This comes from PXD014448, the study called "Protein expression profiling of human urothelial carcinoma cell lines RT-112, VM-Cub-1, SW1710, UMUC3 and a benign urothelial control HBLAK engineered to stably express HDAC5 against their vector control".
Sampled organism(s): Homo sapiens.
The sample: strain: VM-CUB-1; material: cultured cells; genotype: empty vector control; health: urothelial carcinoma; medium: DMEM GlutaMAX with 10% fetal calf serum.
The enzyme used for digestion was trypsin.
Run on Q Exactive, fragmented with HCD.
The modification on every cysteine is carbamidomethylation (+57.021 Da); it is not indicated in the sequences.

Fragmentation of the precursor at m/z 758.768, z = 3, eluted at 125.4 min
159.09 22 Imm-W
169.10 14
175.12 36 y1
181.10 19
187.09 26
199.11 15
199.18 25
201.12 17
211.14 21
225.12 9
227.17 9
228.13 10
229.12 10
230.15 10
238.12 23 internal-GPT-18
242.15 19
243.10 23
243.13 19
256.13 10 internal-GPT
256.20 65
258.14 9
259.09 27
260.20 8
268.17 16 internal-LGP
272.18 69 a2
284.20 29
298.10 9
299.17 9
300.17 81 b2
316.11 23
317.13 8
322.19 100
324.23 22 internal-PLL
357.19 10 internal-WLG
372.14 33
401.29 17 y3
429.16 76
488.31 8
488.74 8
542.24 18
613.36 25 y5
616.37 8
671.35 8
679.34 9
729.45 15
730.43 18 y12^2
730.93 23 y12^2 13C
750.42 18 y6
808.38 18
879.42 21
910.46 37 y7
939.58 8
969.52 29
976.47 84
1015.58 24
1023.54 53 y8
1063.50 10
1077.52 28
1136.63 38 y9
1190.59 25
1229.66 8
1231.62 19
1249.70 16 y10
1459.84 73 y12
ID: LWLGPTFPLLILCHPDIIR (prob. 99%)
Modifications: only the fixed ones | Elemental formula: C110H172N26O24S | Theoretical neutral mass: 2273.2759 Da | Intensity explained: 38% | Bond coverage: 10 of 18 | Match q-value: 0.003 | Protein: Cytochrome P450 4F11 (CYP4F11, Q9HBI6) | Location: 90-108 | Precursor neutral mass: 2273.282 Da | Order not shown by the fragments: L1-W2, L3-F7, P8-L9, P15-D16